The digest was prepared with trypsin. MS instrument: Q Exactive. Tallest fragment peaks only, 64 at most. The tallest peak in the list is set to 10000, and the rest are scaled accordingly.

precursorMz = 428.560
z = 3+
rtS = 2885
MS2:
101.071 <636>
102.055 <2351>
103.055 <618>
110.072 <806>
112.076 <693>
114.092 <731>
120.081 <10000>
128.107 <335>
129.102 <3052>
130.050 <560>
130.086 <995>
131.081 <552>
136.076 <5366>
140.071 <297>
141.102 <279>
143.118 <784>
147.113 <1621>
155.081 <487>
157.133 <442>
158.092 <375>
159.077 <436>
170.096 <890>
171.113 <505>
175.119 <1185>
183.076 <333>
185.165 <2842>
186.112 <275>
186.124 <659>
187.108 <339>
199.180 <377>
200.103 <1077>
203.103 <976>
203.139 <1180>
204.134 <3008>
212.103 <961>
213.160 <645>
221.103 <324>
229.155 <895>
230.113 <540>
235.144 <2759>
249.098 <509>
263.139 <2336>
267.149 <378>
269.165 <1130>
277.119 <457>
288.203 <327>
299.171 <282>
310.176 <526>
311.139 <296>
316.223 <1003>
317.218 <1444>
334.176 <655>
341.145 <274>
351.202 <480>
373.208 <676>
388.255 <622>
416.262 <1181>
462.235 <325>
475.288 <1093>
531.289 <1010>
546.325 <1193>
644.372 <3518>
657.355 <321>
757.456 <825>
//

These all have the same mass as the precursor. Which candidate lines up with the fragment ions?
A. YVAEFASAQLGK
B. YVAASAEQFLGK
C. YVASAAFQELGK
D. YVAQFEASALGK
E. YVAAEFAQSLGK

Selected: D, YVAQFEASALGK. Matched b and y fragment ions: 5 for A, 5 for B, 5 for C, 9 for D and 5 for E.

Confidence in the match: 99%
Marked peaks:
mz,ion
101.071,immonium Q
102.055,immonium E
120.081,immonium F
129.102,y1-H2O
130.086,y1-NH3
131.081,AS-CO internal
136.076,immonium Y
143.118,VA-CO internal
147.113,y1
159.077,AS internal
171.113,VA internal
186.124,y2-H2O
187.108,y2-NH3
200.103,AQ internal
204.134,y2
212.103,ASA-H2O internal
230.113,ASA internal
235.144,a2
263.139,b2
277.119,FE internal
299.171,VAQ internal
317.218,y3
334.176,b3
388.255,y4
462.235,b4
475.288,y5
546.325,y6
657.355,y7-H2O